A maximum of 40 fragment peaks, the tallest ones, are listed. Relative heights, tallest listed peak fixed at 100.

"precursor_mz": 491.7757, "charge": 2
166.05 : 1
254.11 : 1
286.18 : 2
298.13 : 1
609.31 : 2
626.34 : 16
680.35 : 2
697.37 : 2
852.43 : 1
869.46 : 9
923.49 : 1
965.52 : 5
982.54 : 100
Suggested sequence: RTRPDAPGL (90%)
Modified residues: none
Chemical formula: C41H71N15O13
Mass error: +1.3 ppm
Intensity explained: 86%
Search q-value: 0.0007
Source protein: Transcription factor SOX-18 (SOX18, P35713)
Residues: 335-343
Species: Homo sapiens
Measured neutral mass: 981.537 Da
Residues the ladder does not order: R1-D5, P7-L9
Labelled peaks:
166.05 : 1 "unassigned"
254.11 : 1 "unassigned"
286.18 : 2 "y3"
298.13 : 1 "unassigned"
609.31 : 2 "b5-NH3"
626.34 : 16 "b5"
680.35 : 2 "b6-NH3"
697.37 : 2 "b6"
852.43 : 1 "unassigned"
869.46 : 9 "unassigned"
923.49 : 1 "unassigned"
965.52 : 5 "unassigned"
982.54 : 100 "p"

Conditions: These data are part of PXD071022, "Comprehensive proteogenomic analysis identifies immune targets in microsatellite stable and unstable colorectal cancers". Material from Homo sapiens was analysed. Sample conditions: material: primary tumor tissue (colon); clinical group: colorectal adenocarcinoma; extract: HLA class I peptides (W6/32 immunoprecipitation). No protease digestion was performed before the peptides were measured. Instrument: Orbitrap Ascend.